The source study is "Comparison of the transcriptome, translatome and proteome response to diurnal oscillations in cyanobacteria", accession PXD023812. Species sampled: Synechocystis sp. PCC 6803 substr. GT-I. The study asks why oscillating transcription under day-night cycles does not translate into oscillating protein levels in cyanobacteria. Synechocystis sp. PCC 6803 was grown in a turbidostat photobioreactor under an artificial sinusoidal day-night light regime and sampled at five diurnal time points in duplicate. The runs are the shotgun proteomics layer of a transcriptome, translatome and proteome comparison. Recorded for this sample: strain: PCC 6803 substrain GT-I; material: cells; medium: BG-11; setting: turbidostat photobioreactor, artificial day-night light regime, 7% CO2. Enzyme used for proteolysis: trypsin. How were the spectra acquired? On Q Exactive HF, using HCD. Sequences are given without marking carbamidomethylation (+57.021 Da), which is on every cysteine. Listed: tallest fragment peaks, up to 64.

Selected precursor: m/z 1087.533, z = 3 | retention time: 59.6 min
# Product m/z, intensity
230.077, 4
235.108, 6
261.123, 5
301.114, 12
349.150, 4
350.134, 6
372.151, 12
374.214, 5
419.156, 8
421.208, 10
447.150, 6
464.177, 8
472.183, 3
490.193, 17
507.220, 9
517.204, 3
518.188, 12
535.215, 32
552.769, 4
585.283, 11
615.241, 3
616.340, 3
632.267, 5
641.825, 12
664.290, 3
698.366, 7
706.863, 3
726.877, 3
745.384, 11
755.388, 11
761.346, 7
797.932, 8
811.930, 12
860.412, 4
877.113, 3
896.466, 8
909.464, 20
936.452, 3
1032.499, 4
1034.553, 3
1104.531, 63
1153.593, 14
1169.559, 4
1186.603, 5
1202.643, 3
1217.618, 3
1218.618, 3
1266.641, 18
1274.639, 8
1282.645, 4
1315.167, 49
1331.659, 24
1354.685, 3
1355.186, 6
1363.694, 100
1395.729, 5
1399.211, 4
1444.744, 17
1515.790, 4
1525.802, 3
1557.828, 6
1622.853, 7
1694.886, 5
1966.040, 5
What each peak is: 1363.694 = y25++ | 1104.531 = y9+ | 1315.167 = y24++ | 535.215 = b5+ | 1331.659 = y12+ | 1266.641 = y23++ | 1444.744 = y13+ | 1153.593 = y21++ | 518.188 = b5-NH3+ | 372.151 = int. ADNA | 301.114 = int. ADN | 745.384 = y6+ | 421.208 = int. PPPE | 507.220 = a5+ | 1274.639 = y11+ | 464.177 = b4+ | 350.134 = b3+ | 235.108 = b2+ | 1557.828 = y14+ | 447.150 = b4-NH3+ | 1355.186 = y25-NH3++ | 632.267 = b6+ | 374.214 = y3+ | 1966.040 = y18+ | 1694.886 = y15+ | 552.769 = y9++ | 230.077 = int. DN | 860.412 = y7+ | 1399.211 = y26++ | 1218.618 = y10+ isotope | 1217.618 = y10+ | 615.241 = b6-NH3+ | 1354.685 = y25-H2O++ | 616.340 = y5+ | 517.204 = b5-H2O+ | 664.290 = int. PPEPQD
Sequence: YADNAPPPEPQDVTAHLLGGIPFDEIEAQR
Chance of being right: 99%
Formula: C145H218N38O48 | Calculated mass: 3259.5786 Da | Bond coverage: 19 of 29 | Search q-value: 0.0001 | Observed mass: 3259.577 Da | Order not shown by the fragments: Y1-A2, P8-E9, P10-D12, V13-A15, P22-F23, I26-E27, A28-R30